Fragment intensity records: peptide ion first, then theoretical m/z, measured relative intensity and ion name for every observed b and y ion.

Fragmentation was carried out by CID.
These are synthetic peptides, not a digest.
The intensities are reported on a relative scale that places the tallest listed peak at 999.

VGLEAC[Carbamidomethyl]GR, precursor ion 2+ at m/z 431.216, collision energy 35
157.097:74 b2
175.119:15 y1
232.108:99 y4 2+
232.140:99 y2
270.181:214 b3
296.629:14 y5 2+
353.171:843 y6 2+
381.682:110 y7 2+
392.171:374 y3
399.224:344 b4
463.208:999 y4
470.261:109 b5
592.251:962 y5
630.292:48 b6
687.313:12 b7
705.335:270 y6
762.356:380 y7

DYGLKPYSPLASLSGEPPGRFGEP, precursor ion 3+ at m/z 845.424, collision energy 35
245.113:1 y2
279.098:4 b2
289.153:1 b5 2+
302.135:5 y3
303.156:1 y5 2+
331.666:1 y6 2+
336.119:8 b3
337.679:1 b6 2+
380.193:10 y7 2+
419.211:3 b7 2+
428.719:203 y8 2+
449.203:54 y4
511.253:5 b9 2+
521.751:3 y10 2+
565.267:8 y11 2+
567.795:8 b10 2+
577.298:20 b5
603.314:13 b11 2+
605.304:19 y5
621.809:4 y12 2+
646.830:17 b12 2+
662.326:15 y6
665.325:7 y13 2+
674.351:31 b6
700.844:12 y14 2+
703.372:19 b13 2+
746.888:82 b14 2+
757.386:35 y15 2+
759.378:51 y7
775.398:32 b15 2+
805.912:23 y16 2+
837.414:14 b7
849.428:1 y17 2+
856.431:274 y8
888.446:34 b17 2+
924.446:15 b8
936.973:10 b18 2+
965.483:30 b19 2+
979.486:4 y19 2+
985.474:27 y9
1021.499:6 b9
1042.495:40 y10
1043.534:500 y20 2+
1117.068:71 b21 2+
1128.587:7 y22 2+
1129.527:38 y11
1134.583:8 b10
1145.579:57 b22 2+
1205.620:17 b11
1210.100:999 b23 2+
1210.118:999 y23 2+
1242.611:2 y12
1292.652:10 b12
1329.643:4 y13
1400.680:3 y14
1405.736:8 b13
1492.768:2 b14
1513.765:1 y15
1549.790:3 b15
1678.832:54 b16
1775.885:1 b17

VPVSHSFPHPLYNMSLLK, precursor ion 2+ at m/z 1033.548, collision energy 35
373.281:8 y3
383.229:4 b4
460.313:19 y4
520.288:109 b5
543.280:6 b10 2+
591.353:45 y5
599.822:15 b11 2+
607.320:91 b6
608.331:52 y10 2+
681.354:21 b12 2+
705.396:114 y6
754.388:314 b7
773.908:45 y13 2+
803.895:47 b14 2+
847.411:122 b15 2+
851.441:34 b8
868.460:174 y7
981.544:53 y8
984.014:133 y17 2+
988.500:397 b9
1078.597:473 y9
1085.553:10 b10
1198.637:118 b11
1215.655:79 y10
1312.708:999 y11
1361.700:97 b12
1459.777:245 y12
1475.743:43 b13
1546.809:242 y13
1606.783:37 b14
1683.868:29 y14
1693.816:7 b15
1806.900:19 b16
1869.968:22 y16
1919.984:21 b17

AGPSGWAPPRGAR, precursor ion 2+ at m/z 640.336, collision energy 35
226.119:50 b3
246.156:51 y2
303.178:244 y3
313.151:79 b4
327.196:212 y6 2+
362.714:104 y7 2+
370.172:90 b5
455.754:170 y8 2+
459.279:75 y4
484.265:231 y9 2+
489.251:90 b10 2+
517.762:218 b11 2+
553.281:251 b12 2+
556.251:489 b6
556.331:489 y5
576.307:999 y11 2+
604.818:398 y12 2+
627.289:693 b7
653.384:923 y6
724.341:401 b8
724.421:401 y7
821.394:53 b9
910.501:129 y8
967.522:90 y9
977.495:250 b10
1034.517:136 b11
1054.554:61 y10
1105.554:596 b12
1151.607:46 y11

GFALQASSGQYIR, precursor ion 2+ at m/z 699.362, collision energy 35
205.097:40 b2
276.134:252 b3
288.203:130 y2
362.193:11 y6 2+
389.218:245 b4
441.227:10 y8 2+
451.266:406 y3
505.257:57 y9 2+
517.277:232 b5
561.799:297 y10 2+
579.325:133 y4
588.314:513 b6
597.317:125 y11 2+
636.346:592 y5
670.852:17 y12 2+
675.346:231 b7
723.378:518 y6
762.378:274 b8
810.410:993 y7
819.400:72 b9
881.448:999 y8
947.458:284 b10
1009.506:711 y9
1110.521:180 b11
1122.590:65 y10
1193.627:29 y11
1223.605:404 b12

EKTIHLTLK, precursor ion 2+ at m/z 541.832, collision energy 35
258.145:95 b2
260.197:84 y2
305.171:11 b5 2+
306.197:13 y5 2+
359.193:80 b3
361.245:141 y3
412.237:56 b7 2+
413.263:93 y7 2+
468.779:101 b8 2+
472.277:75 b4
474.329:228 y4
477.311:466 y8 2+
609.336:86 b5
611.388:476 y5
722.420:104 b6
724.472:261 y6
823.467:62 b7
825.519:999 y7
936.551:207 b8
953.614:47 y8